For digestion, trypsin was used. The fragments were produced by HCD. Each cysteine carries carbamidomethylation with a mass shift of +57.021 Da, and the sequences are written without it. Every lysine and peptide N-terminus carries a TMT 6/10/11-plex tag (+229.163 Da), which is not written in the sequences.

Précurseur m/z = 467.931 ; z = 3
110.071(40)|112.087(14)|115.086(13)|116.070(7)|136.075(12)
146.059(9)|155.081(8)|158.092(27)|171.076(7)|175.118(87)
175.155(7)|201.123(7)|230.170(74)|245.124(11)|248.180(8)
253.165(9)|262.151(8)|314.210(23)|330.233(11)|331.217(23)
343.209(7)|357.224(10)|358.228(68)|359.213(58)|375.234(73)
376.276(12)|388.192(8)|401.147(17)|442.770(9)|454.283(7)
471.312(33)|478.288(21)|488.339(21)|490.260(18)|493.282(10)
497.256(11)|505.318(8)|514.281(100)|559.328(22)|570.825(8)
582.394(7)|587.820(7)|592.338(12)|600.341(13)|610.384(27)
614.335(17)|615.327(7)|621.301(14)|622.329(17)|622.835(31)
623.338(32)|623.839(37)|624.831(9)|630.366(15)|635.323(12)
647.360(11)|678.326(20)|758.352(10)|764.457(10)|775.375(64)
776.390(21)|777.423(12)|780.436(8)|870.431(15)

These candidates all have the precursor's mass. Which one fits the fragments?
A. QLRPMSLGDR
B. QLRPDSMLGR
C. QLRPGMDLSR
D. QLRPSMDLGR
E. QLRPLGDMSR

(C)
Matches (b and y ions) = 8 for A, 8 for B, 14 for C, 8 for D and 10 for E.

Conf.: 0.99
Fragment ions:
mz,ion
112.09,imm R-NH3
155.08,internal PG
158.09,y1-NH3+
175.12,y1+
201.12,internal LS
230.17,intact tag
245.12,y2-NH3+
262.15,y2+
314.21,b3++
330.23,a1+
357.22,y3-H2O+
358.23,b1+
375.23,y3+
388.19,y7++
401.15,internal PGMD
454.28,b2-NH3+
471.31,b2+
490.26,y4+
514.28,b7++
570.83,b8++
610.38,b3-NH3+
614.34,b9++
621.30,y5+
678.33,y6+
758.35,y7-NH3+
764.46,b5-NH3+
775.38,y7+